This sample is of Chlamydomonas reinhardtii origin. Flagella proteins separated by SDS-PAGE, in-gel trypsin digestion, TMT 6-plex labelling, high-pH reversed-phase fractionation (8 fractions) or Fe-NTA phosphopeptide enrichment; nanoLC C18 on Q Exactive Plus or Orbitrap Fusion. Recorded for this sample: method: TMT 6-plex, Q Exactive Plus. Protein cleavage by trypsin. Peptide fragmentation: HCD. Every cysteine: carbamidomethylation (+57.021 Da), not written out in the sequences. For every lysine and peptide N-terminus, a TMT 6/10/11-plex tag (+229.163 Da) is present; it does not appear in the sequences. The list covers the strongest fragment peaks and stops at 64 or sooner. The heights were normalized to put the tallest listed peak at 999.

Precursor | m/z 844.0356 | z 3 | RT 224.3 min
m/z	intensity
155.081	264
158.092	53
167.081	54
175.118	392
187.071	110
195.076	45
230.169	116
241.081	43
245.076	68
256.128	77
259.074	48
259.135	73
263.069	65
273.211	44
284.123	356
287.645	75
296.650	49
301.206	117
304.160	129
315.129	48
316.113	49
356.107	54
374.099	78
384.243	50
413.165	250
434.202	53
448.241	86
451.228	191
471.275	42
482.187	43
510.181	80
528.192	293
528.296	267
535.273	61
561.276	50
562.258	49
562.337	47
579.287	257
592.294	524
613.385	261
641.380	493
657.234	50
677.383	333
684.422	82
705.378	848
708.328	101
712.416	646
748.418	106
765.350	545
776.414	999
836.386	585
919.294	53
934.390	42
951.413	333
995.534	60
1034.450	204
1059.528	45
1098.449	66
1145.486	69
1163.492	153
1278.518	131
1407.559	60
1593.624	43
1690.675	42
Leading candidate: AM[Oxidation]SGIAPGEEDEM[Oxidation]DAGEQFER
ID confidence: high
Other contenders: none found
PTMs: oxidation on M2 and oxidation on M13
Monoisotopic mass: 2529.0838 Da
Precursor mass error: +0.4 ppm
Share of listed intensity explained: 89%
Backbone bonds with an ion: 16 of 20
Neutral mass: 2529.085 Da
Peak annotations:
155.081	264	int. PG
158.092	53	y1-NH3
167.081	54	n/a
175.118	392	y1
187.071	110	int. GE
195.076	45	n/a
230.169	116	cleaved tag
241.081	43	n/a
245.076	68	int. ED
256.128	77	n/a
259.074	48	n/a
259.135	73	n/a
263.069	65	int. M[Oxidation]D
273.211	44	a1
284.123	356	int. PGE
287.645	75	n/a
296.650	49	n/a
301.206	117	b1
304.160	129	y2
315.129	48	int. GEQ
316.113	49	int. GEE
356.107	54	n/a
374.099	78	n/a
384.243	50	b2-CH4SO
413.165	250	int. PGEE
434.202	53	y3-NH3
448.241	86	b2
451.228	191	y3
471.275	42	b3-CH4SO
482.187	43	n/a
510.181	80	n/a
528.192	293	int. PGEED
528.296	267	b4-CH4SO
535.273	61	b3
561.276	50	y4-H2O
562.258	49	y4-NH3
562.337	47	n/a
579.287	257	y4
592.294	524	b4
613.385	261	n/a
641.380	493	b5-CH4SO
657.234	50	int. PGEEDE
677.383	333	a5
684.422	82	n/a
705.378	848	b5
708.328	101	y5
712.416	646	b6-CH4SO
748.418	106	a6
765.350	545	y6
776.414	999	b6
836.386	585	y7
919.294	53	n/a
934.390	42	y8-NH3
951.413	333	y8
995.534	60	b9-CH4SO
1034.450	204	y9-CH4SO
1059.528	45	b9
1098.449	66	y9
1145.486	69	n/a
1163.492	153	y10-CH4SO
1278.518	131	y11-CH4SO
1407.559	60	y12-CH4SO
1593.624	43	y14-CH4SO
1690.675	42	y15-CH4SO